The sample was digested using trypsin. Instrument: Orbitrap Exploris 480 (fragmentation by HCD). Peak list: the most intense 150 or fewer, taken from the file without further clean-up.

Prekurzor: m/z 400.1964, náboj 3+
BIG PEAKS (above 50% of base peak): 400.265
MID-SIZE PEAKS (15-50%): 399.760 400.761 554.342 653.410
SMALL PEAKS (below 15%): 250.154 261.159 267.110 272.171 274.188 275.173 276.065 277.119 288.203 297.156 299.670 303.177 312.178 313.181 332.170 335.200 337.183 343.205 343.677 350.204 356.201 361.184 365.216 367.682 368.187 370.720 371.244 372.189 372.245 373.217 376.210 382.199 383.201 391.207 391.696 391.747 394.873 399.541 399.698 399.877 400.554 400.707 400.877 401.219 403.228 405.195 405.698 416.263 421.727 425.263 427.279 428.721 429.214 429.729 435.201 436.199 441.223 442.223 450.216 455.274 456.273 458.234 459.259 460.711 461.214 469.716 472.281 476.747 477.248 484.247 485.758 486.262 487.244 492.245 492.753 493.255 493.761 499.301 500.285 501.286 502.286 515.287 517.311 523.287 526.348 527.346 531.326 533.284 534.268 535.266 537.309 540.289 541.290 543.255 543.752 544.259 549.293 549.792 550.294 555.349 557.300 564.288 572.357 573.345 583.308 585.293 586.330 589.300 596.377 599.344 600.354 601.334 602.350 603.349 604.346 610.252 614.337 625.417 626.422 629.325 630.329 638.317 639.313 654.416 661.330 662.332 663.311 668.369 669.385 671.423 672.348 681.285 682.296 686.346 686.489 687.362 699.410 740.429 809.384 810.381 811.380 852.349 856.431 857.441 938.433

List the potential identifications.
IFEKAC[Carbamidomethyl]SESK [0.99]

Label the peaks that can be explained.
543.26 [y9++]; 681.29 [y6+]; 500.29 [b4-H2O+]; 405.20 [y7++]; 543.75 [y9++ isotope]; 809.38 [y7+]; 460.71 [y8-H2O++]; 544.26 [y9++ 2nd isotope]; 610.25 [y5+]; 810.38 [y7+ isotope]; 469.72 [y8++]; 405.70 [y7++ isotope]; 461.21 [y8-H2O++ isotope]; 450.22 [y4+]; 372.19 [b3-H2O+]; 938.43 [y8+]; 811.38 [y7+ 2nd isotope]; 261.16 [b2+]

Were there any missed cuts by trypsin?
Number missed: 1, directly after K4.

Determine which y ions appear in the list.
y4, y5, y6, y7, y8 and y9.

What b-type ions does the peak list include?
b2.

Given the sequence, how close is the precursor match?
The theoretical m/z is 400.1973, which gives an error of -2.2 ppm.